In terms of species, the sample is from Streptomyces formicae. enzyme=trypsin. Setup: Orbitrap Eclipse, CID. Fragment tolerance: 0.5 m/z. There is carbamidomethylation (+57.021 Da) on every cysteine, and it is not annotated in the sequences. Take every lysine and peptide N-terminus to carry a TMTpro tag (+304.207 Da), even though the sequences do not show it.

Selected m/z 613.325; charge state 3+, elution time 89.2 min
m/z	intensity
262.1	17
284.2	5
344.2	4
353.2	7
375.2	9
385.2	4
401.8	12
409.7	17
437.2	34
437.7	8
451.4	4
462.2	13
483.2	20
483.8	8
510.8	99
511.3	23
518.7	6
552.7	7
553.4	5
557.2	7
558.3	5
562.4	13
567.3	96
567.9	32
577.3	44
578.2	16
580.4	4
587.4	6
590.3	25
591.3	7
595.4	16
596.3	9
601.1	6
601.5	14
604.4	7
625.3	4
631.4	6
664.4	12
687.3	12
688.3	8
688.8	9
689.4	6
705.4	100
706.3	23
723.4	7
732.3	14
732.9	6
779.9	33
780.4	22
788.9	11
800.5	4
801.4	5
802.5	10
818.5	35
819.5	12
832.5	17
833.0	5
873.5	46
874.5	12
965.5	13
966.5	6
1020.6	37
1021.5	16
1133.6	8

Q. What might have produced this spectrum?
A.
1) GLDPDAFIQDSLSR (0.99)

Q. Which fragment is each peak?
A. y(2) = 262.1, y(3) = 375.2, y(4) = 462.2, y(5) = 577.3, y(6) = 705.4, y(6)++ = 353.2, y(7) = 818.5, y(7)++ = 409.7, y(8) = 965.5, y(8)++ = 483.2, y(9)++ = 518.7, b(3) = 590.3, b(5) = 802.5, b(6) = 873.5, b(6)++ = 437.2, b(7) = 1020.6, b(7)++ = 510.8, b(8) = 1133.6, b(8)++ = 567.3, b(9)++ = 631.4, b(10)++ = 688.8, b(11)++ = 732.3, b(12)++ = 788.9, b(13)++ = 832.5, y(7)-H2O = 800.5, y(7)-NH3 = 801.4, b(11)-H2O++ = 723.4, b(12)-H2O++ = 779.9, a(3) = 562.4, b(4) or y(6)-H2O = 687.3, y(5) iso1 = 578.2, b(3) iso1 = 591.3, y(6) iso1 = 706.3, y(7) iso1 = 819.5, b(6) iso1 = 874.5, y(8) iso1 = 966.5, b(7) iso1 = 1021.5